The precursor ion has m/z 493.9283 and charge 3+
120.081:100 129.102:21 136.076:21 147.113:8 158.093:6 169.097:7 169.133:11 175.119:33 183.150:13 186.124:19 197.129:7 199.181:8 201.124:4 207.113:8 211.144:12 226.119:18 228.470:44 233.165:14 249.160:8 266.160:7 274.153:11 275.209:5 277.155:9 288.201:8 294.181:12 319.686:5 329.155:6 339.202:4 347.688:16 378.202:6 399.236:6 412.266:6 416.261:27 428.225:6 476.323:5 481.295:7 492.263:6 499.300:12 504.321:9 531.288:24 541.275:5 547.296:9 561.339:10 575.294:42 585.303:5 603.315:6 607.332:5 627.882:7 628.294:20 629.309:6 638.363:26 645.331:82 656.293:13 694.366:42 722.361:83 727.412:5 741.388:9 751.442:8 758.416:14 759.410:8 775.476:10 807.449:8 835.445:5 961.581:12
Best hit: DGRVFFINDQLR
Confidence: 0.99
Modifications: none
Molecular formula: C66H102N20O19
Calculated mass: 1478.7630 Da
Mass error: +0.0 ppm
Matched intensity: 51%
Bond coverage: 9 of 11
From protein: Pleckstrin homology domain-containing family A member 7 (PLEKHA7, Q6IQ23)
Location: 22-33
Order taken from the database: D1-R3
Peaks accounted for: 120.081 imm(F), 158.093 y1-NH3, 175.119 y1, 288.201 y2, 329.155 b3, 399.236 y3-NH3, 416.261 y3, 428.225 b4, 531.288 y4, 547.296 a5, 575.294 b5, 645.331 y5, 694.366 a6, 722.361 b6, 741.388 y6-NH3, 758.416 y6, 807.449 a7, 835.445 b7

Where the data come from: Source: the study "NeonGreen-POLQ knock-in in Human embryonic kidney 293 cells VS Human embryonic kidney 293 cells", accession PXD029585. The biological source of the sample is Homo sapiens. Sample conditions: strain: HEK-293T; material: nuclear extract; extract: mNeonGreen-Trap immunoprecipitation. Digested with trypsin. For these measurements the instrument was Orbitrap Exploris 480 and fragmentation was done by HCD.